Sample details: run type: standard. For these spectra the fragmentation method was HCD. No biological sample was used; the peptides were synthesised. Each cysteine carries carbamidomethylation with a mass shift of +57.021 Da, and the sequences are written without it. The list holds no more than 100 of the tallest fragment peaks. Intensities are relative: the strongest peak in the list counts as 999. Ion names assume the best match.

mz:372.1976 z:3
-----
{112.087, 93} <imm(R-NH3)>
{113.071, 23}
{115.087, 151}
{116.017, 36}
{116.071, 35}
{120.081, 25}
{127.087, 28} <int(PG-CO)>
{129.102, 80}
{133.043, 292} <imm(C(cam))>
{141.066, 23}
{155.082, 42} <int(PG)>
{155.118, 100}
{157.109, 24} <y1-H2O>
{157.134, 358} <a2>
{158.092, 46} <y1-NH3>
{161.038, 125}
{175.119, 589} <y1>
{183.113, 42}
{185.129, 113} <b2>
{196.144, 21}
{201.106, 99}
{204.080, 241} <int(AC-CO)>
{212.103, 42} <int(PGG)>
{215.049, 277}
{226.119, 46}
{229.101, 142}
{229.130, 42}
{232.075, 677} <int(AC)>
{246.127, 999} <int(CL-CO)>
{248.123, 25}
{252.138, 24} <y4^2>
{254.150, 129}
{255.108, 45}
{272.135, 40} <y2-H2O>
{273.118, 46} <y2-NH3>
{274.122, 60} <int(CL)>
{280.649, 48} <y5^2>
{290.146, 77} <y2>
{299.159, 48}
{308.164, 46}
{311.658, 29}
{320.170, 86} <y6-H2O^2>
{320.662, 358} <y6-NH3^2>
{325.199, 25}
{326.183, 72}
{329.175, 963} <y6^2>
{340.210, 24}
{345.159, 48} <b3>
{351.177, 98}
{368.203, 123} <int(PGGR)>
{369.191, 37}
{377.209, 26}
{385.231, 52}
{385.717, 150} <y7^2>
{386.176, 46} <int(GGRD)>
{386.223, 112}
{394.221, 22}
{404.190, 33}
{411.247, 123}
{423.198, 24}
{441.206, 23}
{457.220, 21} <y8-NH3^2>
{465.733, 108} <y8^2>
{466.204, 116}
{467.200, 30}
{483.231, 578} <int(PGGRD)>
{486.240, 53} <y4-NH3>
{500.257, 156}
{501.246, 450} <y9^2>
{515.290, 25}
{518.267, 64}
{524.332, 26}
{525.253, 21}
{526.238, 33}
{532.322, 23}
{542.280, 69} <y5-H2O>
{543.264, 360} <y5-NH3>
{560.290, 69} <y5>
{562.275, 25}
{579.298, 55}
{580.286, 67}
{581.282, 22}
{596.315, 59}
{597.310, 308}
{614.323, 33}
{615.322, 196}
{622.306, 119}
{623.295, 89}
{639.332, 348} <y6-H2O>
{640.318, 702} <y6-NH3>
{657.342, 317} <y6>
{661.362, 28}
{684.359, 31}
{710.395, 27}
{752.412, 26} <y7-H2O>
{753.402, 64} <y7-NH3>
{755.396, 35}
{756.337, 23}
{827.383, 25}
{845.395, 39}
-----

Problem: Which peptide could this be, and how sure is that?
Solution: IACLPGGRDR (prob. 99%)

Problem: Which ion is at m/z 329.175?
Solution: m/z 329.175: y6^2, the last 6 residues (PGGRDR), charge 2+.

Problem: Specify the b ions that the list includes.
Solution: b2 and b3.

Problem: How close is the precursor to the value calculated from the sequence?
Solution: The theoretical value, m/z 372.1977, yields a relative error of -0.3 ppm.

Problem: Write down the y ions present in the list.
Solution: y1, y2, y4, y5, y6, y7, y8 and y9.